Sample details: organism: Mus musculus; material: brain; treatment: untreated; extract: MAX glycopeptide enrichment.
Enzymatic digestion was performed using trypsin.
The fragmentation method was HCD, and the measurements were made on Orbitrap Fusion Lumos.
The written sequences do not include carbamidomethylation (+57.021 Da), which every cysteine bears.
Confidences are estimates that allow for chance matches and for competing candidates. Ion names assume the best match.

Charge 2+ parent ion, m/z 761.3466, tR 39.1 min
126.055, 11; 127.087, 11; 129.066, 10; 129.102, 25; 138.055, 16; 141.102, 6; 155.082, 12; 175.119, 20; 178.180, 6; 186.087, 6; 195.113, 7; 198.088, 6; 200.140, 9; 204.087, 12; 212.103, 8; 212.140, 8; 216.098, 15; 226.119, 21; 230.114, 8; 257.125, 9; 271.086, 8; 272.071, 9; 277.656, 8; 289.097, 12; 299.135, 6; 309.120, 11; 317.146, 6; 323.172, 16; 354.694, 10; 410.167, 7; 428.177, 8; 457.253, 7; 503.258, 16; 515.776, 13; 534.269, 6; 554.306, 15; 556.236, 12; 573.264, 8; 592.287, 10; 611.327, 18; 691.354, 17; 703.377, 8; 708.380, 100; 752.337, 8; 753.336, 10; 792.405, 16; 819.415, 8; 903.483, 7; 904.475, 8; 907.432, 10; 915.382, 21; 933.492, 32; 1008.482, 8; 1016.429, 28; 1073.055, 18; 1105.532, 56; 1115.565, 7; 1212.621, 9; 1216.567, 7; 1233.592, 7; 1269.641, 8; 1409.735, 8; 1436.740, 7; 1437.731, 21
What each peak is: 175.119 y_1 +R, 592.287 y_5, 691.354 y_6 +V, 792.405 y_7 +T, 907.432 y_8 +D, 1008.482 y_9 +T, 1105.532 y_10 +P, 1233.592 y_11 +Q, 289.097 b_2 +QC, 1216.567 y_11-NH3, 271.086 b_2-H2O, 272.071 b_2-NH3, 752.337 precursor-H2O++
What it could be:
1. QCQPTDTVCASVR - 0.99
Modified residues: only the fixed ones
Calculated mass: 1520.6712 Da
Precursor mass error: +4.9 ppm
Share of listed intensity explained: 22%
Backbone bonds with an ion: 8 of 12
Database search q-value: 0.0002
Protein's organism: Mus musculus
Neutral mass: 1520.679 Da
Order not fixed by the main ion series: Q1-C2, C9-V12